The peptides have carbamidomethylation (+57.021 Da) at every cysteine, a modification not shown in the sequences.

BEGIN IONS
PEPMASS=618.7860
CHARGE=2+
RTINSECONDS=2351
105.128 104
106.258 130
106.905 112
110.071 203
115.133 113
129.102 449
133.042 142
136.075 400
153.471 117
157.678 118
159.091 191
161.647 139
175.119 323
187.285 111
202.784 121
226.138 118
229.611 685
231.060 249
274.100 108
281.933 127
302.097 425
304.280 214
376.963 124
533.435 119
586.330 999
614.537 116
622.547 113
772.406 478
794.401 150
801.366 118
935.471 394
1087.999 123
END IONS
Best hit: DDAYWPEGKR
Probability: 0.99
Modifications: none
Formula: C55H77N15O18
Calculated mass: 1235.5571 Da
Precursor mass error: +0.3 ppm
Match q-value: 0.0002
Protein: Scaffold attachment factor B2 (SAFB2, Q14151)
Residues: 738-747
Species: Homo sapiens
Peak labels: 175.12 (y1), 586.33 (y5), 772.41 (y6), 935.47 (y7), 231.06 (b2), 302.10 (b3), 274.10 (a3), 136.08 (imm. Y), 159.09 (imm. W)

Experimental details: Sample origin: Homo sapiens. Proteins were subjected to digestion with trypsin. Acquired on LTQ Orbitrap Velos with HCD.